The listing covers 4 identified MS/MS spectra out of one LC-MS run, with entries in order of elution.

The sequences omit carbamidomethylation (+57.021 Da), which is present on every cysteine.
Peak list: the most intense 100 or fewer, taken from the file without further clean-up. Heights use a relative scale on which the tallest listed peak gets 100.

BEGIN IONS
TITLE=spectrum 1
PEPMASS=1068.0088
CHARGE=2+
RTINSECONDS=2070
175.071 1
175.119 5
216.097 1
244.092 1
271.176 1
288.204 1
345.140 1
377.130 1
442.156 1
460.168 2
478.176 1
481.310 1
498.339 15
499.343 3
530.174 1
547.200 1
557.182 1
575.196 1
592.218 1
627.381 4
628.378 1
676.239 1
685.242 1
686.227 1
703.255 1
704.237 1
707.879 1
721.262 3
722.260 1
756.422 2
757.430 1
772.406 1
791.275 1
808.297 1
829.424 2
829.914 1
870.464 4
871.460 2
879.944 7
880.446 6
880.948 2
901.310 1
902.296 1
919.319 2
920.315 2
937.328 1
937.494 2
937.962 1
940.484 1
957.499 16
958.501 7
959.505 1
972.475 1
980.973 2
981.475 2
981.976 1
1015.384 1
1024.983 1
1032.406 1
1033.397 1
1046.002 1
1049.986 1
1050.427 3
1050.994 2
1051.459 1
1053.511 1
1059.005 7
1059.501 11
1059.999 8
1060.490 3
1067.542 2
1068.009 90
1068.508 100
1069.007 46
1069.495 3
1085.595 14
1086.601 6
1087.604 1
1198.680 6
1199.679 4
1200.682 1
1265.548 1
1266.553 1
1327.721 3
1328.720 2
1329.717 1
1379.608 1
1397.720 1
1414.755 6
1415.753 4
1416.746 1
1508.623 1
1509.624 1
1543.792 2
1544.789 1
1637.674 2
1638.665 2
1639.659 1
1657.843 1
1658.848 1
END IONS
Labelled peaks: {"175.071": "b2", "175.119": "y1", "216.097": "TN internal", "244.092": "b3-H2O", "271.176": "y2-NH3", "288.204": "y2", "345.140": "TNE internal", "377.130": "b4", "460.168": "b5-H2O", "478.176": "b5", "481.310": "y4-NH3", "498.339": "y4", "499.343": "y4 13C", "575.196": "b6-NH3", "592.218": "b6", "627.381": "y5", "703.255": "b7-H2O", "704.237": "b7-NH3", "707.879": "y12++", "721.262": "b7", "722.260": "b7 13C", "756.422": "y6", "757.430": "y6 13C", "772.406": "y13++", "791.275": "b8-NH3", "808.297": "b8", "829.424": "y14++", "870.464": "y7", "871.460": "y7 13C", "879.944": "y15++", "880.446": "y15++ 13C", "880.948": "y15++ 13C2", "919.319": "b9-H2O", "920.315": "b9-H2O 13C", "937.328": "b9", "940.484": "y8-NH3", "957.499": "y8", "958.501": "y8 13C", "959.505": "y8 13C2", "972.475": "y17-NH3++", "980.973": "y17++", "981.475": "y17++ 13C", "981.976": "y17++ 13C2", "1032.406": "b10-H2O", "1033.397": "b10-NH3", "1050.427": "b10", "1059.005": "parent-H2O++", "1059.501": "parent-NH3++", "1059.999": "parent-NH3++ 13C", "1068.009": "parent++", "1068.508": "parent++ 13C", "1069.007": "parent++ 13C2", "1085.595": "y9", "1086.601": "y9 13C", "1087.604": "y9 13C2", "1198.680": "y10", "1199.679": "y10 13C", "1200.682": "y10 13C2", "1265.548": "b12", "1266.553": "b12 13C", "1327.721": "y11", "1328.720": "y11 13C", "1329.717": "y11 13C2", "1379.608": "b13", "1397.720": "y12-NH3", "1414.755": "y12", "1415.753": "y12 13C", "1416.746": "y12 13C2", "1508.623": "b14", "1509.624": "b14 13C", "1543.792": "y13", "1544.789": "y13 13C", "1637.674": "b15", "1638.665": "b15 13C", "1639.659": "b15 13C2", "1657.843": "y14", "1658.848": "y14 13C"}
Best candidate: SSSDTNESEIKSNEEPLLR
How sure: confident
Lower-ranked matches: none
Formula: C86H143N25O38 | Organism: Homo sapiens

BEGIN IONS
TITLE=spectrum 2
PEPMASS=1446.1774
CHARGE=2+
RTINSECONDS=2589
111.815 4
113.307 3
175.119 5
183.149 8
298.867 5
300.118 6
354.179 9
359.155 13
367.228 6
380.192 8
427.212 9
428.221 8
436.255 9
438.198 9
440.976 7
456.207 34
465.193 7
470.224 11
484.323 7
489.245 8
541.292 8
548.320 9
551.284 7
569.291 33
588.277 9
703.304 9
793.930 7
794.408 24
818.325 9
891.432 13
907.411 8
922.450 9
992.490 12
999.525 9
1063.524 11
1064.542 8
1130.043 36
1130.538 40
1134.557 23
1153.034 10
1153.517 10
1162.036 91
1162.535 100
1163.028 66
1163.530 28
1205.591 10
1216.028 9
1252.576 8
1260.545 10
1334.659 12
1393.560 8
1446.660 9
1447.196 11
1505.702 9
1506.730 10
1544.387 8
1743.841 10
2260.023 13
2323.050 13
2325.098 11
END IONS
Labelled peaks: {"175.119": "y1", "300.118": "DSP internal", "354.179": "PGAGA internal", "359.155": "b4", "436.255": "PIPGA internal", "438.198": "b5-H2O", "456.207": "b5", "484.323": "y4-CH4SO", "548.320": "y4", "551.284": "b6-H2O", "569.291": "b6", "794.408": "b9", "891.432": "y8", "922.450": "b11", "992.490": "y9", "999.525": "y10-CH4SO", "1063.524": "y10", "1134.557": "y11", "1153.034": "y25-H2O++", "1153.517": "y25-NH3++", "1162.036": "y25++", "1162.535": "y25++ 13C", "1163.028": "y25++ 13C2", "1163.530": "y25++ 13C3", "1205.591": "y12", "2323.050": "y25"}
Best candidate: VGDSPIPGAGAYADDTAGAAAATGNGDILM[+15.9949]R
How sure: fairly confident
Lower-ranked matches: none
Formula: C120H191N35O46S | Organism: Homo sapiens

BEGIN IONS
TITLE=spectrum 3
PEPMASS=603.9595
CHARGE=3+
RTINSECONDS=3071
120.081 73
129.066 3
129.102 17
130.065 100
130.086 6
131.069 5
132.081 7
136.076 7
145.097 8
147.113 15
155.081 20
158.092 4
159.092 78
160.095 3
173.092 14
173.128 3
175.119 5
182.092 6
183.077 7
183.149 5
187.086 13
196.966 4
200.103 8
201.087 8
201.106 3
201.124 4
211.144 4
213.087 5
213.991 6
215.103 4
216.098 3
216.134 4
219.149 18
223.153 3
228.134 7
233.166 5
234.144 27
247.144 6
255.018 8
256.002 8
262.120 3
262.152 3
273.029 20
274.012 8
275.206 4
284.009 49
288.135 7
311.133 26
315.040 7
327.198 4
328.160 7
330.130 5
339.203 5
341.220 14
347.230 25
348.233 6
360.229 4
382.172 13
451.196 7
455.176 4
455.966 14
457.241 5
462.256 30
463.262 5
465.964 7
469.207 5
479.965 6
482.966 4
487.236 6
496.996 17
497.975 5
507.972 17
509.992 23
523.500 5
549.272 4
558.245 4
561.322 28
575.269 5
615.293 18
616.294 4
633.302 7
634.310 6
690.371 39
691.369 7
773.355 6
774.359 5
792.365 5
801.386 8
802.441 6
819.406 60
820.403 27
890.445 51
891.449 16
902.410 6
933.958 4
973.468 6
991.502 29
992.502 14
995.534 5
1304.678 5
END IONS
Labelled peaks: {"120.081": "immonium F", "129.102": "y1-H2O", "130.086": "y1-NH3", "145.097": "TA-CO internal", "147.113": "y1", "155.081": "TA-H2O internal", "159.092": "immonium W", "160.095": "immonium W 13C", "173.092": "TA internal", "173.128": "LS-CO internal", "182.092": "b2-H2O", "183.077": "b2-NH3", "200.103": "b2", "201.087": "AE internal", "201.106": "b2 13C", "201.124": "LS internal", "215.103": "VD internal", "216.134": "y2-H2O", "234.144": "y2", "288.135": "WT internal", "311.133": "b3-NH3", "328.160": "b3", "330.130": "AEE internal", "347.230": "y3", "348.233": "y3 13C", "382.172": "b4-NH3", "462.256": "y4", "463.262": "y4 13C", "469.207": "b5-NH3", "487.236": "y9-H2O++", "561.322": "y5", "615.293": "b6-H2O", "616.294": "b6-H2O 13C", "633.302": "b6", "690.371": "y6", "691.369": "y6 13C", "801.386": "y7-H2O", "819.406": "y7", "820.403": "y7 13C", "890.445": "y8", "891.449": "y8 13C", "902.410": "b8-H2O", "973.468": "b9-H2O", "991.502": "y9", "992.502": "y9 13C"}
Best candidate: QAQASFWTAEEVDLSK
How sure: confident
Lower-ranked matches: none
Formula: C80H120N20O28 | Organism: Homo sapiens

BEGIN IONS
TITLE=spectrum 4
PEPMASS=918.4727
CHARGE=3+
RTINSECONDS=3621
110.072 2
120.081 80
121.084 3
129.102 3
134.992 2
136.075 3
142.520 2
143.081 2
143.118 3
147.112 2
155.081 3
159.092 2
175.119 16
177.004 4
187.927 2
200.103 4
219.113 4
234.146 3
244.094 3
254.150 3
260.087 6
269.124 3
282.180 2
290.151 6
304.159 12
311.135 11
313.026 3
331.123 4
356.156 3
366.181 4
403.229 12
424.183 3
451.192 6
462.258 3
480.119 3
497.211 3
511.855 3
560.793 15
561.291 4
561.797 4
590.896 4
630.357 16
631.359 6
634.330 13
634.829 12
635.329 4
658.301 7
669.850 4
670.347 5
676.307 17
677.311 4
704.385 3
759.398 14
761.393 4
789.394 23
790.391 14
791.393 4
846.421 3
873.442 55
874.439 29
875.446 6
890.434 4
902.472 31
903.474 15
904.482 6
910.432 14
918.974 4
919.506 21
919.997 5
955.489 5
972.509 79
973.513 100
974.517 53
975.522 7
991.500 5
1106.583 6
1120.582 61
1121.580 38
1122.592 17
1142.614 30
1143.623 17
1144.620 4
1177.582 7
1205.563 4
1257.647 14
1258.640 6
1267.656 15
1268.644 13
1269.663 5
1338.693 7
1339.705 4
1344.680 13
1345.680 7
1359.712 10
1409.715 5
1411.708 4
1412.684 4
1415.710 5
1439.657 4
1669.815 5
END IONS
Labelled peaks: {"110.072": "immonium H", "120.081": "immonium F", "121.084": "immonium F 13C", "136.075": "immonium Y", "143.081": "AA internal", "175.119": "y1", "219.113": "AF internal", "244.094": "NE internal", "260.087": "SDG internal", "290.151": "FAA internal", "304.159": "y2", "331.123": "ASDG internal", "366.181": "AFF internal", "403.229": "y3", "560.793": "b9++", "561.291": "b9++ 13C", "561.797": "b9++ 13C2", "630.357": "y5", "631.359": "y5 13C", "634.330": "b10++", "634.829": "b10++ 13C", "635.329": "b10++ 13C2", "669.850": "b11++", "670.347": "b11++ 13C", "759.398": "y6", "761.393": "a6", "789.394": "b6", "790.391": "b6 13C", "791.393": "b6 13C2", "873.442": "y7", "874.439": "y7 13C", "875.446": "y7 13C2", "902.472": "b7", "903.474": "b7 13C", "904.482": "b7 13C2", "972.509": "y8", "973.513": "b8", "974.517": "b8 13C", "975.522": "b8 13C2", "1120.582": "b9", "1121.580": "b9 13C", "1122.592": "b9 13C2", "1142.614": "y10", "1143.623": "y10 13C", "1144.620": "y10 13C2", "1257.647": "y11", "1258.640": "y11 13C", "1267.656": "b10", "1338.693": "b11", "1339.705": "b11 13C", "1344.680": "y12", "1345.680": "y12 13C", "1409.715": "b12", "1415.710": "y13"}
Best candidate: [+42.0106]-YFISHVLAFFAASDGIVNENLVER
How sure: confident
Lower-ranked matches: none
Formula: C128H189N31O37 | Organism: Homo sapiens

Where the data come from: The sample originates from Homo sapiens. The proteins had been digested by trypsin. The spectra were recorded with HCD fragmentation.